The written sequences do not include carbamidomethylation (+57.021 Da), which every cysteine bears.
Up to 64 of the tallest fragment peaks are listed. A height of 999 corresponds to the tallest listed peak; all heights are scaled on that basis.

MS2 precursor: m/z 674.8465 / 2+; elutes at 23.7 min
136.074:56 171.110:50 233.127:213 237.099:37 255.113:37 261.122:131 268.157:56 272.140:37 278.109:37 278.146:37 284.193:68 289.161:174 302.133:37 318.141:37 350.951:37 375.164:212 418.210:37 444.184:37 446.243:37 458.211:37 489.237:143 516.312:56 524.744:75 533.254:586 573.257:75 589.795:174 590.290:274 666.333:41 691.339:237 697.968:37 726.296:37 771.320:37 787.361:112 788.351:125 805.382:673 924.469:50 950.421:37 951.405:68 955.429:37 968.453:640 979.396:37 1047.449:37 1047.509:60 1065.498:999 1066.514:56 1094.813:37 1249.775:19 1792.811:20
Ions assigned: 136.074 [immonium Y], 171.110 [b2], 233.127 [int(PY-CO)], 261.122 [int(PY)], 272.140 [y2-NH3], 284.193 [b3], 289.161 [y2], 302.133 [int(TAE)], 418.210 [y3], 489.237 [y4], 524.744 [y9-NH3^2], 533.254 [y9^2], 573.257 [y5-NH3], 589.795 [y10^2], 590.290 [y5], 666.333 [precursor-NH3^2], 691.339 [y6], 787.361 [y7-H2O], 788.351 [y7-NH3], 805.382 [y7], 950.421 [y8-H2O], 951.405 [y8-NH3], 968.453 [y8], 1065.498 [y9]
Shortlist:
- LGLPYNTTAENR (confident, 99%)
Modifications: none
Precursor error: +0.1 ppm
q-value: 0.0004
Order not fixed by the main ion series: L1-G2, N11-R12

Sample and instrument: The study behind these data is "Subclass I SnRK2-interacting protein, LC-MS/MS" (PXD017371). In terms of species, the sample is from Arabidopsis thaliana. Sample conditions: material: seedlings, GFP immunoprecipitate; extract: anti-GFP co-immunoprecipitation. Protease for the digest: trypsin. The spectra were recorded on TripleTOF 5600.